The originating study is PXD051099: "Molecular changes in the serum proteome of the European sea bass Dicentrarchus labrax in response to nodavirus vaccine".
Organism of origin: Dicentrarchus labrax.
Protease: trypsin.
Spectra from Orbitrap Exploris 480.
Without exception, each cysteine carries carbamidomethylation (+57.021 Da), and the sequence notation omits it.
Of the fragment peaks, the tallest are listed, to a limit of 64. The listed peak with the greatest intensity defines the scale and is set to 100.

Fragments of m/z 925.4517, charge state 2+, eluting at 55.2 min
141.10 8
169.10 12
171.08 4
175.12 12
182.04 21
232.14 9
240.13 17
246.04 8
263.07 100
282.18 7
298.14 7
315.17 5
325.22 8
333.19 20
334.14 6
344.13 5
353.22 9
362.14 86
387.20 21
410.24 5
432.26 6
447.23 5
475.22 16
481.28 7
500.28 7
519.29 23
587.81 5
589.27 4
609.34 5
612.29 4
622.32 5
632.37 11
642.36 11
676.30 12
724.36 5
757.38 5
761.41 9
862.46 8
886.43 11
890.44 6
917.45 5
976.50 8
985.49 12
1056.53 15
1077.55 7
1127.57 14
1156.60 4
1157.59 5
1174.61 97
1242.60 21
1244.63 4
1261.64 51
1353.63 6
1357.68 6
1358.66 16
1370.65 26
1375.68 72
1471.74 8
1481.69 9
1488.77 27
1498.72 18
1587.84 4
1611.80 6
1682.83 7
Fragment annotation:
| m/z | ion |
|---|---|
| 175.12 | y1 +R |
| 232.14 | y2 +G |
| 333.19 | y3 +T |
| 432.26 | y4 +V |
| 519.29 | y5 +S |
| 632.37 | y6 +I |
| 761.41 | y7 +E |
| 862.46 | y8 +T |
| 976.50 | y9 +N |
| 1077.55 | y10 +T |
| 1174.61 | y11 +P |
| 587.81 | y11 2+ |
| 1261.64 | y12 +S |
| 1375.68 | y13 +N |
| 1488.77 | y14 +L |
| 1587.84 | y15 +V |
| 263.07 | b2 +DM[+15.9949] |
| 362.14 | b3 +V |
| 475.22 | b4 +L |
| 589.27 | b5 +N |
| 676.30 | b6 +S |
| 1156.60 | y11-H2O |
| 1157.59 | y11-NH3 |
| 622.32 | y12-H2O 2+ |
| 1357.68 | y13-H2O |
| 1358.66 | y13-NH3 |
| 1471.74 | y14-NH3 |
| 298.14 | b3-CH4SO |
| 344.13 | b3-H2O |
| 612.29 | b6-CH4SO |
| 334.14 | a3 |
| 447.23 | a4 |
| 315.17 | int. LNS |
Peptide candidates:
* DM[+15.9949]VLNSPTNTEISVTGR, firm
Mods: oxidation on M2
Formula: C75H128N22O30S
Monoisotopic mass: 1848.8887 Da
Error: +0.1 ppm
Matched intensity: 68%
Backbone bonds with an ion: 15 of 16
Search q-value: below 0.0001
From protein: Complement C3 (LOC127354389, A0A8C4HN87)
Residues: 953-969
Taxon: Dicentrarchus labrax
Neutral mass: 1848.889 Da
Residues whose order the peaks leave open: D1-M2